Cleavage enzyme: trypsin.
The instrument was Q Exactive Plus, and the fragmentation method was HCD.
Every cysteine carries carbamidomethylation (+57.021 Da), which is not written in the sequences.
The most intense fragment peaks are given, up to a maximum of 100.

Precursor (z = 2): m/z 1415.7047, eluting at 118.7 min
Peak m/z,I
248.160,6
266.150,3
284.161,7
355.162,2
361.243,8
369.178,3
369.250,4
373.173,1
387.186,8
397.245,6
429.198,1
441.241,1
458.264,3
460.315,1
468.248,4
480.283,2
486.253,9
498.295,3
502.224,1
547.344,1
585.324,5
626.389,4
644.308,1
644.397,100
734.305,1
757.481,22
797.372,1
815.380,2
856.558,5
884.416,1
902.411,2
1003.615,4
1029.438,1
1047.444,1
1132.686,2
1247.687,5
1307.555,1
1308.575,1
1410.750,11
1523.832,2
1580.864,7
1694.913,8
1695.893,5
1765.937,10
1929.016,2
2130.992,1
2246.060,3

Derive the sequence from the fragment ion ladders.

The 2+ precursor at m/z 1415.7047 corresponds to a neutral mass of 2829.395 Da.

y ions: C-terminus first, starting mass water plus a proton (19.018):
y2 248.160: +229.142 = a mass that would fit K + T
y3 361.243: +113.083 = L/I
y4 460.315: +99.072 = V
y5 547.344: +87.029 = S
y6 644.397: +97.053 = P
y7 757.481: +113.084 = L/I
y8 856.558: +99.077 = V
y9 1003.615: +147.057 = F
y11 1247.687: +244.072 = a mass that would fit D + E, or M(+15.99) + P
y12 1410.750: +163.063 = Y
y13 1523.832: +113.082 = L/I
y14 1580.864: +57.032 = G
y15 1694.913: +114.049 = N
y16 1765.937: +71.024 = A
y17 1929.016: +163.079 = Y
Between the last y ion and the whole peptide (MH+): 901.39 = a gap, not read here

With a proton (1.007) as the starting point, the b ladder from the N-terminus reads:
b 387.186: +386.179 = a gap, not read here
b 486.253: +99.067 = V
b 585.324: +99.071 = V
b 815.380: +230.056 = maybe D + D
b 902.411: +87.031 = S

Partial sequence: [gap 386.179]VV[gap 230.056]SYANGLY[gap 244.072]FVLPSVL[gap 229.142]. L = Leu or Ile.

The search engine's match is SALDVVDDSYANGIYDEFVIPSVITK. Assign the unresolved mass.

386.179 = SALD (calculated 386.180)
230.056 = DD (calculated 230.054)
244.072 = DE (calculated 244.070)
229.142 = TK (calculated 229.143)
The peptide's calculated mass is 2829.396 Da.

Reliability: 99%
Assignments: 248.160 -> y2 | 266.150 -> internal PSV-H2O | 284.161 -> internal PSV | 361.243 -> y3 | 369.178 -> b4-H2O | 387.186 -> b4 | 397.245 -> internal VIPS | 429.198 -> internal DVVD | 458.264 -> a5 | 460.315 -> y4 | 468.248 -> b5-H2O | 486.253 -> b5 | 498.295 -> internal PSVIT | 547.344 -> y5 | 585.324 -> b6 | 626.389 -> y6-H2O | 644.397 -> y6 | 757.481 -> y7 | 797.372 -> b8-H2O | 815.380 -> b8 | 856.558 -> y8 | 902.411 -> b9 | 1003.615 -> y9 | 1247.687 -> y11 | 1307.555 -> b13 | 1410.750 -> y12 | 1523.832 -> y13 | 1580.864 -> y14 | 1694.913 -> y15 | 1765.937 -> y16 | 1929.016 -> y17 | 2246.060 -> y20